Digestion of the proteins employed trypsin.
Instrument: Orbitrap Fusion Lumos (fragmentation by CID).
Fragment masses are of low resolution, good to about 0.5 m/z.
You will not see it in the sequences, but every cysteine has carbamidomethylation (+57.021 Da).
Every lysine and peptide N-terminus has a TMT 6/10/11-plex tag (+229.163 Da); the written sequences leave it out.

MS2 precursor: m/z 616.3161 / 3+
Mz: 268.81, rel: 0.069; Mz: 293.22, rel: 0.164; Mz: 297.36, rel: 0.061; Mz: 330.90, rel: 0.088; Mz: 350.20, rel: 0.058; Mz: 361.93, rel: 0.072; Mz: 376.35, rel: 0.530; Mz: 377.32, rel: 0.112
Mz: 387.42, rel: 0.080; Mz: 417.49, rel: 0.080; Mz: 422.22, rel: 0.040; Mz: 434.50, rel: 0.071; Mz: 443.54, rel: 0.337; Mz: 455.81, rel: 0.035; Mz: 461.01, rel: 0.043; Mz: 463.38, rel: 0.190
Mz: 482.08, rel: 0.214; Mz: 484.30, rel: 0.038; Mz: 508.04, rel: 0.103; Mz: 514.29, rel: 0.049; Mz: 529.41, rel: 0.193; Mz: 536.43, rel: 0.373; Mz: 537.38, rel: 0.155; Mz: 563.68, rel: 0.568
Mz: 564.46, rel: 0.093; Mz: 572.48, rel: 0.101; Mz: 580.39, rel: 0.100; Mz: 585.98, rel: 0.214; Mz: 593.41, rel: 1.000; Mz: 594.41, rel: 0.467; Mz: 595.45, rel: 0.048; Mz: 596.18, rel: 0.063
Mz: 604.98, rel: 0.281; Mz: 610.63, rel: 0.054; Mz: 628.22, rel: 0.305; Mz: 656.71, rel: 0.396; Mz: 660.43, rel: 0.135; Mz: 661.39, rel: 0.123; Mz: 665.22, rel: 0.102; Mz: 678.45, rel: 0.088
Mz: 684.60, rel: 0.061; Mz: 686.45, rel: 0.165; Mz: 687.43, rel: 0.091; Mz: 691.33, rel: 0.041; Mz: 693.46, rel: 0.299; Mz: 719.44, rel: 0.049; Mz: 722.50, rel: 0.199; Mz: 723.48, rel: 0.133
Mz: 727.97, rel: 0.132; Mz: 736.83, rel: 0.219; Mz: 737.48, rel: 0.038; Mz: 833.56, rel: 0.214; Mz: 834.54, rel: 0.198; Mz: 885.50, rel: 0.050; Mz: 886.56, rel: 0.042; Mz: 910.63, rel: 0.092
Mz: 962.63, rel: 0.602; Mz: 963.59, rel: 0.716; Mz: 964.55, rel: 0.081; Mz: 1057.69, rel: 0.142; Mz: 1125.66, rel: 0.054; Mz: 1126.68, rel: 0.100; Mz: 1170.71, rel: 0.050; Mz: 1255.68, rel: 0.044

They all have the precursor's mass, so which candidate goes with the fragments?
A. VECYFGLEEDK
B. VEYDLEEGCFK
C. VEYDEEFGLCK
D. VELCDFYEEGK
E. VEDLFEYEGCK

VEDLFEYEGCK, option E.

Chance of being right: 0.99
Fragment matches: 376.35 -> y1; 536.43 -> y2; 268.81 -> y2++; 593.41 -> y3; 297.36 -> y3++; 722.50 -> y4; 361.93 -> y4++; 885.50 -> y5; 443.54 -> y5++; 508.04 -> y6++; 686.45 -> b4; 833.56 -> b5; 417.49 -> b5++; 962.63 -> b6; 482.08 -> b6++; 1125.66 -> b7; 563.68 -> b7++; 628.22 -> b8++; 656.71 -> b9++; 736.83 -> b10++; 434.50 -> y5-H2O++; 572.48 -> y7-H2O++; 610.63 -> precursor-H2O+++; 377.32 -> y1 iso1; 537.38 -> y2 iso1; 594.41 -> y3 iso1; 687.43 -> b4 iso1